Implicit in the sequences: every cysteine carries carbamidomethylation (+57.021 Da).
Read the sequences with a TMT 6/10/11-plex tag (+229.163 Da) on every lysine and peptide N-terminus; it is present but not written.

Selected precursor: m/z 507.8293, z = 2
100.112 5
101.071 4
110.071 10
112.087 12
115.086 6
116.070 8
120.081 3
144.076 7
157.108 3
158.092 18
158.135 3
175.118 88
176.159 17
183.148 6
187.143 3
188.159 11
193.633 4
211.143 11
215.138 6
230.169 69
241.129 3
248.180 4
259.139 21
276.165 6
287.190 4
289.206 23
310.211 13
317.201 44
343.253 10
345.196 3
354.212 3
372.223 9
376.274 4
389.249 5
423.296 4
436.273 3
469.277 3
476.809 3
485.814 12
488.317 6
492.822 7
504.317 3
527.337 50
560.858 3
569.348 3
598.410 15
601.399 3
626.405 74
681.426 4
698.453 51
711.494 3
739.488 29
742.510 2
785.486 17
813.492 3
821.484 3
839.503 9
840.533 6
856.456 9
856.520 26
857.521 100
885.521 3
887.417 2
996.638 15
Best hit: SPLVLTR
Conf.: 99%
Modifications: only the fixed ones; Calculated monoisotopic mass: 1013.6436 Da; Precursor error: +0.4 ppm; Backbone bonds with an ion: 6 of 6; Protein: Uncharacterized protein (NEMVEDRAFT_v1g202195, A7RU40); Species: Nematostella vectensis
Fragment ions: Imm-R-17 at 112.087; y1-18 at 157.108; y1-17 at 158.092; y1 at 175.118; int PL-28 at 183.148; int LT-28 at 187.143; int PL at 211.143; int LT at 215.138; intact tag at 230.169; y2-17 at 259.139; y2 at 276.165; a1 at 289.206; int PLV at 310.211; b1 at 317.201; y3-17 at 372.223; y3 at 389.249; int PLVL at 423.296; y4 at 488.317; b3 at 527.337; a4 at 598.410; y5 at 601.399; b4 at 626.405; y6-17 at 681.426; y6 at 698.453; a5 at 711.494; b5 at 739.488; b6 at 840.533

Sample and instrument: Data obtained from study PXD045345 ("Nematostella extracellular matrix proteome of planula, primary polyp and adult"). The biological source of the sample is Nematostella vectensis. Sample details: material: decellularized mesoglea (extracellular matrix). Digested with trypsin. For these measurements the instrument was Q Exactive.